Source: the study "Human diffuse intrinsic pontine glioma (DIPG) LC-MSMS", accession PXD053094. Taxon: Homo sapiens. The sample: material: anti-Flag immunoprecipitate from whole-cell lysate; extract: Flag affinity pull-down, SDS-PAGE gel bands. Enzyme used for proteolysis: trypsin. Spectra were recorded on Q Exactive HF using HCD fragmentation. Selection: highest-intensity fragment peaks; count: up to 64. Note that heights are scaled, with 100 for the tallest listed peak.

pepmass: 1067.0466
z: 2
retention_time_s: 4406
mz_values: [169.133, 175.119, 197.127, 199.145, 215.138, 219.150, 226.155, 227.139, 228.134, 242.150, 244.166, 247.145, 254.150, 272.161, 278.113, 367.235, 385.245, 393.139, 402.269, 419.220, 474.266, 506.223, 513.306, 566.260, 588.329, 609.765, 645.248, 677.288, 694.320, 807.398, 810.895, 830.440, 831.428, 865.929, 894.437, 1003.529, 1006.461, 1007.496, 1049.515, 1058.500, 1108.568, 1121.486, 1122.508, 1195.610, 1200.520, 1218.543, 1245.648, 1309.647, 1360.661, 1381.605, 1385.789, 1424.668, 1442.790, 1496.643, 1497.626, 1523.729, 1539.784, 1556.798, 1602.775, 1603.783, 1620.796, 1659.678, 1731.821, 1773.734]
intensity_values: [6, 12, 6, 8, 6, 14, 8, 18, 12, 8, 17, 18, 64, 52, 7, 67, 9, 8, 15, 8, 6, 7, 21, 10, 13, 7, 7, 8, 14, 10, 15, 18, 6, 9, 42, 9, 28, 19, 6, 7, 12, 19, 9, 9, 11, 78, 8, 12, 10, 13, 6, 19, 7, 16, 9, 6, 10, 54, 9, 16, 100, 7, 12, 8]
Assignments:
ion	m/z
y15	1620.796
b3-H2O	367.235
b2-H2O	254.150
y15-CH4SO	1556.798
b2	272.161
y8	894.437
b4	513.306
y13	1424.668
y8-CH4SO	830.440
a2	244.166
y15-NH3	1603.783
y15++	810.895
y6	694.320
y12	1309.647
y10	1108.568
y16-NH3	1731.821
y7	807.398
y5	566.260
b3	385.245
y15-H2O	1602.775
y16-H2O++	865.929
y11	1195.610
y12-CH4SO	1245.648
int(LQ)	242.150
y6-NH3	677.288
y4	419.220
int(PV)	197.127
int(TL)	215.138
int(PV-CO)	169.133
y14	1523.729
Top candidate: (+57.02)-LTLQPVDNSTISLQM(+15.99)GTNK (prob. 0.70)